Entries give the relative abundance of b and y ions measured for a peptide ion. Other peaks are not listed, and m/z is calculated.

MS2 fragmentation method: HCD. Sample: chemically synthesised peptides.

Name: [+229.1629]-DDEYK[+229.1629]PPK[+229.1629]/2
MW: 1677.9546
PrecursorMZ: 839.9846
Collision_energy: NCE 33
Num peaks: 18
345.20 8 b1
376.28 28 y1
460.22 24 b2
464.32 5 y4++
473.33 12 y2
545.85 9 y5++
555.30 8 b5++
570.38 100 y3
589.27 12 b3
603.82 4 b6++
610.38 27 y6++
667.89 28 y7++
752.33 8 b4
927.64 8 y4
1090.70 5 y5
1109.59 58 b5
1219.75 10 y6
1334.77 4 y7

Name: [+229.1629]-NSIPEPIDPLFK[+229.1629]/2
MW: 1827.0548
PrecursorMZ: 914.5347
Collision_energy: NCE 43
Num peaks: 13
344.21 36 b1
376.28 26 y1
431.25 100 b2
523.34 26 y2
544.33 33 b3
636.43 5 y3
641.38 2 b4
733.48 68 y4
770.42 8 b5
848.51 5 y5
1058.64 6 y7
1095.59 3 b8
1284.74 3 y9

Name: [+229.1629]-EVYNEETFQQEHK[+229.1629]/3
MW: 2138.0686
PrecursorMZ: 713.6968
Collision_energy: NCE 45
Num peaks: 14
257.17 18 y2++
359.21 92 b1
376.28 79 y1
458.28 100 b2
513.33 49 y2
621.34 68 b3
642.38 13 y3
735.39 72 b4
770.44 5 y4
864.43 50 b5
898.49 2 y5
993.47 26 b6
1045.56 1 y6
1094.52 7 b7

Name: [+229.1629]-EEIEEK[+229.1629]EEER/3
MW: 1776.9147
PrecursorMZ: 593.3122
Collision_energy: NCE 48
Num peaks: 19
175.12 100 y1
304.16 38 y2
359.21 35 b1
433.20 17 y3
460.26 24 y5++
488.26 63 b2
524.78 3 y6++
562.25 5 y4
601.34 19 b3
608.84 6 b6++
645.84 3 y8++
673.37 4 b7++
710.36 2 y9++
730.38 17 b4
737.89 2 b8++
859.42 10 b5
919.50 1 y5
1048.55 2 y6
1177.59 2 y7

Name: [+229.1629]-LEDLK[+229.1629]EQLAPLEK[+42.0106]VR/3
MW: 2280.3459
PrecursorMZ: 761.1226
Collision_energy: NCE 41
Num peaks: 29
175.12 59 y1
274.19 7 y2
343.25 22 b1
392.24 4 y6++
444.29 46 y3
472.30 29 b2
529.34 27 b5++
573.34 12 y4
587.32 100 b3
593.86 34 b6++
657.89 75 b7++
686.42 7 y5
714.43 52 b8++
749.95 56 b9++
783.47 77 y6
791.48 11 y11++
798.47 5 b10++
848.02 33 y12++
854.51 50 y7
855.02 7 b11++
905.54 8 y13++
919.54 8 b12++
967.59 25 y8
970.06 10 y14++
1054.12 7 b14++
1057.67 5 b5
1095.65 23 y9
1224.69 22 y10
1427.85 4 b8